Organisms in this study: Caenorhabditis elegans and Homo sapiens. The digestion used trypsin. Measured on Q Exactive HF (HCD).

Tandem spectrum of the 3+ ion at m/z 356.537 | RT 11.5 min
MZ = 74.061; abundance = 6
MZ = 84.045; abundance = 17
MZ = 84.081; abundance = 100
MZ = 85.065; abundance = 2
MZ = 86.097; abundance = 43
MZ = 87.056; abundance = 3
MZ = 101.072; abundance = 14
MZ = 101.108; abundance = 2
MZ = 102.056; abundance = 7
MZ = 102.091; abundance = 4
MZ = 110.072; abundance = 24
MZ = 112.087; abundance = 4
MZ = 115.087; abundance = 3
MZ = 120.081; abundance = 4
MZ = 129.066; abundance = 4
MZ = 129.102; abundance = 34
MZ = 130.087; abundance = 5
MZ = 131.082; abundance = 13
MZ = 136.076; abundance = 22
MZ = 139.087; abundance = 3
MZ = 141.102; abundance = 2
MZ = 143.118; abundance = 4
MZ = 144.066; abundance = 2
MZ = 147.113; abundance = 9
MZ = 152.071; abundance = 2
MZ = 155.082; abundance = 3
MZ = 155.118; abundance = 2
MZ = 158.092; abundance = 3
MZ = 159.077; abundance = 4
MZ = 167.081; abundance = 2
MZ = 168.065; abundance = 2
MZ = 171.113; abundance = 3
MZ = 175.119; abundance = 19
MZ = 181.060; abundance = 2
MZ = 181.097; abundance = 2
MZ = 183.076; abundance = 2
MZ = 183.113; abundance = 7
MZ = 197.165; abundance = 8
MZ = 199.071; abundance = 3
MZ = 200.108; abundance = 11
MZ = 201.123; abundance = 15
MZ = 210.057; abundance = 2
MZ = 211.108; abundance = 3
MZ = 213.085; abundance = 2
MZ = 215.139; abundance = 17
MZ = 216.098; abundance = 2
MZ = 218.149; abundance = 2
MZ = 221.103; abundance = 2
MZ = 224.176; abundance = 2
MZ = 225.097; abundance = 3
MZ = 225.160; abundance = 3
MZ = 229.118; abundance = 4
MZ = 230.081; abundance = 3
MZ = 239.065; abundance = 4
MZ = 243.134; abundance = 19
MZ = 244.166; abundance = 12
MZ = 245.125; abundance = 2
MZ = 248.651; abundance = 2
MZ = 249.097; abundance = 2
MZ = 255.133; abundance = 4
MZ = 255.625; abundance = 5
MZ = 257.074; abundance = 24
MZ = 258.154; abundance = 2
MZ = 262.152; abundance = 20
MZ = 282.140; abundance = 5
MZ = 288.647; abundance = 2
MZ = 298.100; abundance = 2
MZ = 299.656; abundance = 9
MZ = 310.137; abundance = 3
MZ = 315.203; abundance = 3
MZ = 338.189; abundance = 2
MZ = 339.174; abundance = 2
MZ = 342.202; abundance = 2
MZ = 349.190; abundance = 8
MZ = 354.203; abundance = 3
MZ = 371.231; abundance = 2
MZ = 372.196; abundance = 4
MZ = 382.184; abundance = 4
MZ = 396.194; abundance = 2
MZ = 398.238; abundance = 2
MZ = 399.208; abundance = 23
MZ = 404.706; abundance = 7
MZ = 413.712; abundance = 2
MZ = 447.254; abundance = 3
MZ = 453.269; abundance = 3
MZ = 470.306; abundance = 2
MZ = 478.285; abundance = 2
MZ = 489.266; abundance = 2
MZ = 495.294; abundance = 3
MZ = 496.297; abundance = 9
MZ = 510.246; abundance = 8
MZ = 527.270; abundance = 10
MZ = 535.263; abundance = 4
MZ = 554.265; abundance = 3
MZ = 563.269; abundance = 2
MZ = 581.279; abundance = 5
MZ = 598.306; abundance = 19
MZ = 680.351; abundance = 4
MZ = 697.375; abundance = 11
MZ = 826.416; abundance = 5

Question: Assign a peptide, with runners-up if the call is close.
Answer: KLEVAQHSR
Certainty: 99%
Next best: none found

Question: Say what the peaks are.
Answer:
| m/z | ion |
|---|---|
| 84.045 | E-H2O immonium |
| 84.081 | K-NH3 immonium |
| 86.097 | L/I immonium |
| 101.072 | Q immonium |
| 101.108 | a1 |
| 102.056 | E immonium |
| 110.072 | H immonium |
| 112.087 | R-NH3 immonium |
| 158.092 | y1-NH3 |
| 175.119 | y1 |
| 200.108 | y3^2 |
| 224.176 | b2-H2O |
| 225.160 | b2-NH3 |
| 245.125 | y2-NH3 |
| 255.133 | y4-H2O^2 |
| 255.625 | y4-NH3^2 |
| 262.152 | y2 |
| 299.656 | y5^2 |
| 342.202 | int(LEV) |
| 349.190 | y6^2 |
| 354.203 | b3-NH3 |
| 371.231 | b3 |
| 382.184 | y3-NH3 |
| 399.208 | y3 |
| 404.706 | y7-H2O^2 |
| 413.712 | y7^2 |
| 453.269 | b4-NH3 |
| 510.246 | y4-NH3 |
| 527.270 | y4 |
| 581.279 | y5-NH3 |
| 598.306 | y5 |
| 680.351 | y6-NH3 |
| 697.375 | y6 |
| 826.416 | y7 |

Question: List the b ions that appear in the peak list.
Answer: b3.